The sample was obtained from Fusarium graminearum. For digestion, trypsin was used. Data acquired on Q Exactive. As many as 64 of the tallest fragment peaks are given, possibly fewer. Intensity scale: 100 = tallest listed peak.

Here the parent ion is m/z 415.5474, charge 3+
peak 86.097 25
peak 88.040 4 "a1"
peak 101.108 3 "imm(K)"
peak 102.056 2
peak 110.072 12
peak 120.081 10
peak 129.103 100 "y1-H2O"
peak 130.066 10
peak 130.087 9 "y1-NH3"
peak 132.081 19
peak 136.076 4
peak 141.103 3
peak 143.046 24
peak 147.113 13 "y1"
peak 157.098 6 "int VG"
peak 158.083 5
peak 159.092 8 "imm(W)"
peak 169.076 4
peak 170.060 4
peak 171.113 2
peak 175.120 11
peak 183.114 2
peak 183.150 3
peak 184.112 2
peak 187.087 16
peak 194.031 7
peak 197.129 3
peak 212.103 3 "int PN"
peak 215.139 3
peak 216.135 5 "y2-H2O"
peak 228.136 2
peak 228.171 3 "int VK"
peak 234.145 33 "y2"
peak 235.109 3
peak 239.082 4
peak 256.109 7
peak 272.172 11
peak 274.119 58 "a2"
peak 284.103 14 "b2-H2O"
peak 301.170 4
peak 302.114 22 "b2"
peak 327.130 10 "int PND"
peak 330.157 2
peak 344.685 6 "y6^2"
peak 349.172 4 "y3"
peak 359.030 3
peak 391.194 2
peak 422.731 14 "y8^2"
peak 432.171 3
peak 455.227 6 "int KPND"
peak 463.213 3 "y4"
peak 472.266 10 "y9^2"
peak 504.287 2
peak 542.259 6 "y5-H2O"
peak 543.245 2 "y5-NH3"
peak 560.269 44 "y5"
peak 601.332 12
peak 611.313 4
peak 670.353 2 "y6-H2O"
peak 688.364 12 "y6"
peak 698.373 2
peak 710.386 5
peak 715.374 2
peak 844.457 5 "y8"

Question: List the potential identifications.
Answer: {"DWVGVKPNDSK": 0.99}

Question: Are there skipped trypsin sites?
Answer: No.

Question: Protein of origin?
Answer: Actin-like protein (FUG_LOCUS318386, A0A4E9DK43, Gibberella zeae), residues 232 to 242.

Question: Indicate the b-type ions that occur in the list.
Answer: b2.

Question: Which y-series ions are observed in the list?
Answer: y1, y2, y3, y4, y5, y6, y8 and y9.